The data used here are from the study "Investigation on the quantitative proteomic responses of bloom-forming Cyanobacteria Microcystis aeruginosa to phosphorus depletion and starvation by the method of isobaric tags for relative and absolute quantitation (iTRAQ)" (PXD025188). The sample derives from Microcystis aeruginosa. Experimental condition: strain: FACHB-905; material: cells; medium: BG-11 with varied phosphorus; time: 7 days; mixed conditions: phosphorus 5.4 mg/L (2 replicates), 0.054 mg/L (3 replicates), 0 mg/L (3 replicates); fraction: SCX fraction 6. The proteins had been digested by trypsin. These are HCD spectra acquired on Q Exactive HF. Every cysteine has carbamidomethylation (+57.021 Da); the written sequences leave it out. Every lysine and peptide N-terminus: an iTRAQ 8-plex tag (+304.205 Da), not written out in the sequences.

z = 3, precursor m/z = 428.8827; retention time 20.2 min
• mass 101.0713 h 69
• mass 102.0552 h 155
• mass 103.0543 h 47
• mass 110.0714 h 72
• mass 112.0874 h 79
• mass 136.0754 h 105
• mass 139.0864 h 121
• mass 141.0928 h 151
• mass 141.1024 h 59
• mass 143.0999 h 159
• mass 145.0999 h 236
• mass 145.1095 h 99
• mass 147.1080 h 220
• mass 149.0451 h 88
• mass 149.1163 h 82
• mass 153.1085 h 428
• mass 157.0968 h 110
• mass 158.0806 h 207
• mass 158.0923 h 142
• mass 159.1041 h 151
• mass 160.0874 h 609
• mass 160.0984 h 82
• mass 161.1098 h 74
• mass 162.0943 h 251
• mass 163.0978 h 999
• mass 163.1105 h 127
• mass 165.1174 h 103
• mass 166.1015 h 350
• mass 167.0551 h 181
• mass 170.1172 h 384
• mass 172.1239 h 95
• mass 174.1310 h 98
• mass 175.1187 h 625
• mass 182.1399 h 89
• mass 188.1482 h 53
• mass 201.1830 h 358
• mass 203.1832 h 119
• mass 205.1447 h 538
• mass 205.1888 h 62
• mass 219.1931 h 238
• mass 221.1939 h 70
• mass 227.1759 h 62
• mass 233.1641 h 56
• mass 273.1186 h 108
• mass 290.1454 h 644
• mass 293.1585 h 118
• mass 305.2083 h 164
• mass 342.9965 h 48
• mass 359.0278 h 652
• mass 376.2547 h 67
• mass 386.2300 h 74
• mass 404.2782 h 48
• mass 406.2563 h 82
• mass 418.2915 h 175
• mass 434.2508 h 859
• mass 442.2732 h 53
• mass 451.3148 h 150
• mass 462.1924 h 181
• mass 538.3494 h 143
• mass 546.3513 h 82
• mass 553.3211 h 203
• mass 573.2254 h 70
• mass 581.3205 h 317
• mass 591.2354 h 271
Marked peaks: [(175.1187, "y1 +R"), (290.1454, "y2 +D"), (462.1924, "y4 +GD"), (591.2354, "y5 +E"), (434.2508, "b1 +E"), (581.3205, "b2 +F"), (158.0923, "y1-NH3"), (273.1186, "y2-NH3"), (573.2254, "y5-H2O"), (406.2563, "a1"), (553.3211, "a2"), (102.0552, "imm. E"), (112.0874, "imm. R-NH3")]
Proposed sequence: EFIEGDDR
Match confidence: near certain
Modifications: only the fixed ones
Precursor error: -2.9 ppm
Intensity explained: 29%
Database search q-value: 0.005
Source protein: Photosystem II extrinsic protein U (psbU, B0JNP1)
Residues: 122-129
Protein's organism: Microcystis aeruginosa
Precursor neutral mass: 1283.626 Da